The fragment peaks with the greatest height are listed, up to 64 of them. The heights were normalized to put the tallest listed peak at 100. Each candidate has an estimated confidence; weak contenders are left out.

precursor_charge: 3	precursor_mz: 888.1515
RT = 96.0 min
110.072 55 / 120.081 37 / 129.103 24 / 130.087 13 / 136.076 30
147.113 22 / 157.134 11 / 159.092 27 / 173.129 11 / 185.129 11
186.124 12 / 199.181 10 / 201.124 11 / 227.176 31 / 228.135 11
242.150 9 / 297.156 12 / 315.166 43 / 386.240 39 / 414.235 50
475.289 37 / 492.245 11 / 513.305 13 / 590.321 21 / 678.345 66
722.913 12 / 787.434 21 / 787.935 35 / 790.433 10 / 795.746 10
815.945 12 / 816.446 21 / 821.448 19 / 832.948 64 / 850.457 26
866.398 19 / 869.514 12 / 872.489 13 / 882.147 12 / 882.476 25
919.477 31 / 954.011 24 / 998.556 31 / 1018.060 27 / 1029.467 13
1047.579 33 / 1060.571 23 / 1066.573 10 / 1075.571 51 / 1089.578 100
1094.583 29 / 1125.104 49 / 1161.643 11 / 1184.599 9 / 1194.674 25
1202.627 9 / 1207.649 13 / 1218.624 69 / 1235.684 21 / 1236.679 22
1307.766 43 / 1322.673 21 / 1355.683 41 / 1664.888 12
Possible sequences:
1. LSNVVDKLEPVLHEGLETVDNTLK - 99%
Chemical formula: C117H196N30O40; Monoisotopic mass: 2661.4225 Da; Mass error: +3.8 ppm; Intensity explained: 75%; Cleavages seen: 19 of 23; Source protein: BPI fold-containing family A member 2 (BPIFA2, Q96DR5); Protein positions: 29-52; Order not fixed by the main ion series: P10-V11, T18-V19, N21-L23
Peak annotations:
110.072 55 H immonium / 120.081 37 ? / 129.103 24 y1-H2O / 130.087 13 y1-NH3 / 136.076 30 ?
147.113 22 y1 / 157.134 11 ? / 159.092 27 ? / 173.129 11 a2 / 185.129 11 ?
186.124 12 ? / 199.181 10 ? / 201.124 11 b2 / 227.176 31 ? / 228.135 11 ?
242.150 9 ? / 297.156 12 b3-H2O / 315.166 43 b3 / 386.240 39 a4 / 414.235 50 b4
475.289 37 y4 / 492.245 11 ? / 513.305 13 b5 / 590.321 21 y5 / 678.345 66 y12++
722.913 12 b13++ / 787.434 21 b14++ / 787.935 35 b14++ iso1 / 790.433 10 y7 / 795.746 10 ?
815.945 12 b15++ / 816.446 21 b15++ iso1 / 821.448 19 y22+++ / 832.948 64 y15++ / 850.457 26 y23+++
866.398 19 ? / 869.514 12 b8 / 872.489 13 b16++ / 882.147 12 parent-H2O+++ / 882.476 25 parent-NH3+++
919.477 31 y8 / 954.011 24 y17++ / 998.556 31 b9 / 1018.060 27 y18++ / 1029.467 13 ?
1047.579 33 ? / 1060.571 23 ? / 1066.573 10 y19-H2O++ / 1075.571 51 y19++ / 1089.578 100 y10
1094.583 29 b20++ / 1125.104 49 y20++ / 1161.643 11 ? / 1184.599 9 ? / 1194.674 25 b11
1202.627 9 ? / 1207.649 13 ? / 1218.624 69 y11 / 1235.684 21 ? / 1236.679 22 ?
1307.766 43 b12 / 1322.673 21 ? / 1355.683 41 y12 / 1664.888 12 y15

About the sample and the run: The material is from Homo sapiens. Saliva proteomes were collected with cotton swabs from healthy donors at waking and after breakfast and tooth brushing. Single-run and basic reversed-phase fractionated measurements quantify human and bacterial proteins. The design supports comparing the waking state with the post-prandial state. Sample details: material: saliva; clinical group: healthy. Which fragmentation method? HCD.